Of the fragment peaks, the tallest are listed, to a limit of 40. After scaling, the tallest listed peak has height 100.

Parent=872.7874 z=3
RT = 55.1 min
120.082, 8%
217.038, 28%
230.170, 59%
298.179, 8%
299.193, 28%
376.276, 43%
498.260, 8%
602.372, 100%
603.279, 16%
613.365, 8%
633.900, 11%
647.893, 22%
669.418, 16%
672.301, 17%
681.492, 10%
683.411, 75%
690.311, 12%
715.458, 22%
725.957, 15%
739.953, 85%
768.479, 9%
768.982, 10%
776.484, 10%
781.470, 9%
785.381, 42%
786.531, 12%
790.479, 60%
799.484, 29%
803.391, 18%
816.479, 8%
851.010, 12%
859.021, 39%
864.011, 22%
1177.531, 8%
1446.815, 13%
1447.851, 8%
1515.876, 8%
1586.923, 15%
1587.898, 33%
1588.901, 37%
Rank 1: LK[TMT6plex]DLEEGIQALM[Oxidation]QELEDGSPR, 55%; alternatively something else, 45%
Peak labels: 230.17 cleaved tag; 1177.53 y10

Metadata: The sample is from Rattus norvegicus. Sample conditions: material: adenohypophysis; multiplexed conditions: negative control and GnRH (gonadorelin) treated. Protein cleavage by trypsin. MS2 spectra: HCD, acquired on Q Exactive HF.